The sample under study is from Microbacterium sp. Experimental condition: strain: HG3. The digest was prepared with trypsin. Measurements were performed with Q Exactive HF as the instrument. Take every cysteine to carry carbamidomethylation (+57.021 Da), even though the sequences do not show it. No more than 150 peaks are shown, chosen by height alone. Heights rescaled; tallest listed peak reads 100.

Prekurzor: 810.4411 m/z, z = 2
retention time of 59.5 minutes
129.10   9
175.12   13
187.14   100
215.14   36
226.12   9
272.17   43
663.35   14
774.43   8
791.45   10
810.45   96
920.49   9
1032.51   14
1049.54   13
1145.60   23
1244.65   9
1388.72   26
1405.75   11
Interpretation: TIGSVLEETVYRPR, probability 90%
Elemental formula: C71H118N20O23
Share of listed intensity explained: 69%
Bonds covered: 6 of 13
Measured neutral mass: 1618.868 Da
Peak labels:
175.12 → y1
272.17 → y2
791.45 → y6
920.49 → y7
1049.54 → y8
215.14 → b2
774.43 → y6-NH3
1032.51 → y8-NH3
1145.60 → y9-NH3
1244.65 → y10-NH3
1388.72 → y12-NH3
187.14 → a2